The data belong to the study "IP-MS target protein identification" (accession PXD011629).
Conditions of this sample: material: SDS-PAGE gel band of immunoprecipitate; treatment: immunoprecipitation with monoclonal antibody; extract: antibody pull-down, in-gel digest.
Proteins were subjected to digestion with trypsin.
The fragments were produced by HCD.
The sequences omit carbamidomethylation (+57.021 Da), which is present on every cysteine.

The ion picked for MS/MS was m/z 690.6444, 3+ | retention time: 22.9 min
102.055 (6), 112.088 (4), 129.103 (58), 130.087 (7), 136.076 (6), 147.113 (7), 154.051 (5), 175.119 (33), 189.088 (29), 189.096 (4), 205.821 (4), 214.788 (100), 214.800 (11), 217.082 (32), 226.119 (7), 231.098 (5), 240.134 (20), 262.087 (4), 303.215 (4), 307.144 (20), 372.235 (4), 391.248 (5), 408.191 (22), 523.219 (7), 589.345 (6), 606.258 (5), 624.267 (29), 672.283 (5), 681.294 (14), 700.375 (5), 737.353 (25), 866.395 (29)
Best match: SEEKETEENKELTDTCK
Chance of being right: 0.99
Not ruled out: none in contention
Formula: C82H136N22O38S
Monoisotopic mass: 2068.9107 Da
Precursor mass error: +0.3 ppm
Matched intensity: 54%
Backbone bonds with an ion: 8 of 16
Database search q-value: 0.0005
Taxon: Homo sapiens
Precursor neutral mass: 2068.911 Da
Peak assignments: imm(E) at 102.055; y_1-H2O at 129.103; y_1-NH3 at 130.087; y_1 at 147.113; a_2 at 189.088; b_2 at 217.082; int. ET at 231.098; int. TC at 262.087; y_2 at 307.144; y_3 at 408.191; y_4 at 523.219; y_5-H2O at 606.258; y_5 at 624.267; y_6 at 737.353; y_7 at 866.395